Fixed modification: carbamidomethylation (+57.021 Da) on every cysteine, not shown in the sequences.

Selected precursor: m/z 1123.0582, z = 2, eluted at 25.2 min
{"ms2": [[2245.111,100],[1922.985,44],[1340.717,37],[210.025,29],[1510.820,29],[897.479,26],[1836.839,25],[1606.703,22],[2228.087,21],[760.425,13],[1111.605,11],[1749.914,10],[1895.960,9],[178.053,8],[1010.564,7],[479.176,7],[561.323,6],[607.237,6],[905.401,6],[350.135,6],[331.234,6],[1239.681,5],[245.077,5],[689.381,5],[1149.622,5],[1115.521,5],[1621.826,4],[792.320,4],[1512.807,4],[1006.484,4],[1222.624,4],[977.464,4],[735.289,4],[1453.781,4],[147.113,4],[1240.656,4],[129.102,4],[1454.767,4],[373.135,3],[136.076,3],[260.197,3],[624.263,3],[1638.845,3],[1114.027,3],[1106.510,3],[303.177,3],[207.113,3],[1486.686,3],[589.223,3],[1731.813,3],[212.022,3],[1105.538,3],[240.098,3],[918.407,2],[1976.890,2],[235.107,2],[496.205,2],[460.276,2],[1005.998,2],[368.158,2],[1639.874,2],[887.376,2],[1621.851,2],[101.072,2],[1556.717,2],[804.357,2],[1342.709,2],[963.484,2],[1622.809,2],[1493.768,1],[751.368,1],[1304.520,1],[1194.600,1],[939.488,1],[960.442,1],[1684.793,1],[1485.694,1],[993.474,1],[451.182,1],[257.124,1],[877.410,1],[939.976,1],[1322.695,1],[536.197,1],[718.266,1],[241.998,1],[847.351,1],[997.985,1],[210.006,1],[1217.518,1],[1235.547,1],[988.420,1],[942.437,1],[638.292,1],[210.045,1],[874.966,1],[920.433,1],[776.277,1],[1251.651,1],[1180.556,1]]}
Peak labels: 147.113 (y1 +K) | 260.197 (y2 +L) | 331.234 (y3 +A) | 460.276 (y4 +E) | 561.323 (y5 +T) | 689.381 (y6 +Q) | 760.425 (y7 +A) | 897.479 (y8 +H) | 1010.564 (y9 +I) | 1111.605 (y10 +T) | 1239.681 (y11 +Q) | 1340.717 (y12 +T) | 1453.781 (y13 +I) | 1510.820 (y14 +G) | 1895.960 (y17 +EQQ) | 1005.998 (y18++ +D) | 235.107 (b2 +AY) | 350.135 (b3 +D) | 479.176 (b4 +E) | 607.237 (b5 +Q) | 735.289 (b6 +Q) | 792.320 (b7 +G) | 905.401 (b8 +I) | 1235.547 (b11 +TQT) | 1485.694 (b13 +IH) | 1556.717 (b14 +A) | 1684.793 (b15 +Q) | 993.474 (b18++ +TEA) | 129.102 (y1-H2O) | 1222.624 (y11-NH3) | 1322.695 (y12-H2O) | 1621.851 (y15-NH3) | 1749.914 (y16-NH3) | 874.966 (y16-H2O++) | 939.488 (y17-H2O++) | 939.976 (y17-NH3++) | 589.223 (b5-H2O) | 718.266 (b6-NH3) | 887.376 (b8-H2O) | 207.113 (a2) | 451.182 (a4) | 877.410 (a8) | 2245.111 (p) | 245.077 (internal DE) | 257.124 (internal QQ) | 373.135 (internal DEQ) | 536.197 (internal YDEQ) | 101.072 (immonium Q) | 136.076 (immonium Y)
Suggested sequence: AYDEQQGITQTIHAQTEALK
Est. probability: 0.99
Alternative assignments: nothing close
Mods: none; Calculated monoisotopic mass: 2244.1022 Da; Precursor mass error: -0.2 ppm; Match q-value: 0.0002; Protein: RNA recognition motif domain containing protein (ACA1_235920, L8H0M8); Measured neutral mass: 2244.102 Da

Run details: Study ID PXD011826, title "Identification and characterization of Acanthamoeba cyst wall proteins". The specimen is from Acanthamoeba castellanii str. Neff. Cysts bead-beaten, cyst walls purified on Percoll gradient and membrane filtration, reduced, alkylated, trypsin or chymotrypsin digestion; C18 nanoUPLC, 2-40% ACN gradient 40 or 90 min, Q Exactive or Q Exactive HF, data-dependent. Sample details: strain: Neff; material: purified mature cyst walls. Enzyme used for proteolysis: trypsin.